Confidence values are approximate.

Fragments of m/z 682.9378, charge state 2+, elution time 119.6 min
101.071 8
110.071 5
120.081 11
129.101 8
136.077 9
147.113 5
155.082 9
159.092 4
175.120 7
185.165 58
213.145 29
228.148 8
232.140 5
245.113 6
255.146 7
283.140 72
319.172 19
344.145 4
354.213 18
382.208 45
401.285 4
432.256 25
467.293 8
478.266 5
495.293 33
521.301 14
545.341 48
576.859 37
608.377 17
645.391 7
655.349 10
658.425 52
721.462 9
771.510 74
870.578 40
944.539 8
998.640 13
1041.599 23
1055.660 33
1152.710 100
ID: IVPGQVLILLSGR
How sure: near certain
Elemental formula: C63H113N17O16; Calculated mass: 1363.8551 Da; Cleavages seen: 11 of 12; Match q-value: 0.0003; Measured neutral mass: 1363.861 Da; Residues whose order the peaks leave open: I1-V2
Fragment matches: 175.120 = y1, 232.140 = y2, 319.172 = y3, 432.256 = y4, 545.341 = y5, 658.425 = y6, 771.510 = y7, 870.578 = y8, 998.640 = y9, 1055.660 = y10, 1152.710 = y11, 576.859 = y11^2, 495.293 = b5, 478.266 = b5-NH3, 185.165 = a2, 155.082 = int PG, 283.140 = int PGQ, 382.208 = int VPGQ, 608.377 = int PGQVLI, 101.071 = Imm-Q

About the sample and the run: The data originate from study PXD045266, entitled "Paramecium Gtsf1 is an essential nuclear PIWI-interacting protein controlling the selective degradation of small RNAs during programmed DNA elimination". The material is from Paramecium triaurelia. The sample: strain: 51; material: whole cells; time: about 1.5 h before onset of autogamy; extract: anti-FLAG immunoprecipitation. Proteins were proteolysed with trypsin. Measured on LTQ Orbitrap Elite.